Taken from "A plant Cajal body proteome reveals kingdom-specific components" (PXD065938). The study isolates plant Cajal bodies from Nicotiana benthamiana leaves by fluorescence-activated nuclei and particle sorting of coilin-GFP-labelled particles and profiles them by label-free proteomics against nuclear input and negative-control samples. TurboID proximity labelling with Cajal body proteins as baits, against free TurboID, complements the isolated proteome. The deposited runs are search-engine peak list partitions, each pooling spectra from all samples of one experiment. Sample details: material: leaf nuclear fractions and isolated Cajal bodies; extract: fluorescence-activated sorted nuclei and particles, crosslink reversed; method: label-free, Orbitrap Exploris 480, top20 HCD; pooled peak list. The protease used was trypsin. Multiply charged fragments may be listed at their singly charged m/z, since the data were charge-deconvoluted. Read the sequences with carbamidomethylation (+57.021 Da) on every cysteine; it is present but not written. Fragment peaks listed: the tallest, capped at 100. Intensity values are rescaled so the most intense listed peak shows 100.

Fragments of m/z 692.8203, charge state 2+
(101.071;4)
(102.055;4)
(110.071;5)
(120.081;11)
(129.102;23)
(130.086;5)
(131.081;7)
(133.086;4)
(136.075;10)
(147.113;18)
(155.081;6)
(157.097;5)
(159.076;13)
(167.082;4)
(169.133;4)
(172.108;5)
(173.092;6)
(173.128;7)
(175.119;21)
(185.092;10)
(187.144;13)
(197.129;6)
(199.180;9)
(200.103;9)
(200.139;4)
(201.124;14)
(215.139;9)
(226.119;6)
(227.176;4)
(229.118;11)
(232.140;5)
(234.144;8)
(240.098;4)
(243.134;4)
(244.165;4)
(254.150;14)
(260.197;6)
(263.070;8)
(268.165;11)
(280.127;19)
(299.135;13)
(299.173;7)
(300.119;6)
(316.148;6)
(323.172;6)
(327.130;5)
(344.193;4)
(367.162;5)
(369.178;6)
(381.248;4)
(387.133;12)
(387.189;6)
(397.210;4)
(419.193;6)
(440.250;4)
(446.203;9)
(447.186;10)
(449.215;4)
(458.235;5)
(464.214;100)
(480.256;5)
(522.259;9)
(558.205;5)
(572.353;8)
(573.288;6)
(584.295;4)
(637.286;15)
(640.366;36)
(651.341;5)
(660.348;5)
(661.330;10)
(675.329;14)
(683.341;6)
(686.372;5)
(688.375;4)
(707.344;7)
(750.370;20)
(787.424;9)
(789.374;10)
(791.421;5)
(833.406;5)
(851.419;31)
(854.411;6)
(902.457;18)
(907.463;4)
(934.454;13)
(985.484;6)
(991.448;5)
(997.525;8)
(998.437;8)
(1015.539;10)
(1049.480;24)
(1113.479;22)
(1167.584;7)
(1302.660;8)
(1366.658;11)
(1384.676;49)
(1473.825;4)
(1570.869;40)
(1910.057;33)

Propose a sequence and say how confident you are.
1. ASLDM[Oxidation]TLDDM[Oxidation]IK: 0.99

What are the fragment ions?
mz,ion
147.113,y1 +K
260.197,y2 +I
522.259,y4 +DM[Oxidation]
637.286,y5 +D
750.370,y6 +L
851.419,y7 +T
1113.479,y9 +DM[Oxidation]
159.076,b2 +AS
387.189,b4 +LD
129.102,y1-H2O
130.086,y1-NH3
573.288,y5-CH4SO
686.372,y6-CH4SO
787.424,y7-CH4SO
833.406,y7-H2O
934.454,y8-CH4SO
1049.480,y9-CH4SO
254.150,b3-H2O
369.178,b4-H2O
131.081,a2
244.165,a3

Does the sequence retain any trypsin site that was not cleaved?
Zero.

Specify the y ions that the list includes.
y1, y2, y4, y5, y6, y7 and y9.

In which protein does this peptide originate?
THO complex subunit 4D-like (LOC104238622, A0A1U7XNZ1, Nicotiana sylvestris), residues 2 to 13 (not unique: other genes encoding it, 2).

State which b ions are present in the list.
b2 and b4.